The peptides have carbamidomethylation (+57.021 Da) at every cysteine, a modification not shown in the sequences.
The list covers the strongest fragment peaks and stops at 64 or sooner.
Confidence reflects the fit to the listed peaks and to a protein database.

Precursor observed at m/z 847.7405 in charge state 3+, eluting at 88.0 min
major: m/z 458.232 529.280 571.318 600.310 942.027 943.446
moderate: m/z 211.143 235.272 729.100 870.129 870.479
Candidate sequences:
1. TGLCSPEDNSLTPLLDEVAAPEGR, tentative
Precursor neutral mass: 2540.200 Da
Labelled peaks: y4 458.232; y5 +A 529.280; y6 +A 600.310; y9 +DEV 943.446; internal PL 211.143

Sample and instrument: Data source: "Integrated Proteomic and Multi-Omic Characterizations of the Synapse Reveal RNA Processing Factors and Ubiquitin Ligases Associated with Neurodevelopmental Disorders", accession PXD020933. Species listed for the study: Homo sapiens and Mus musculus. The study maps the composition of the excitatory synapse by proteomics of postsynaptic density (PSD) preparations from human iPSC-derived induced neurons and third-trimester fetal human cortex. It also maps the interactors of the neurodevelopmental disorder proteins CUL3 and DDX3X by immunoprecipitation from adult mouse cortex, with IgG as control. Recorded for this sample: material: fetal cortex; time: third trimester; extract: postsynaptic density fraction. The proteins had been digested by trypsin. The measurements used Q Exactive as the mass spectrometer and HCD for fragmentation.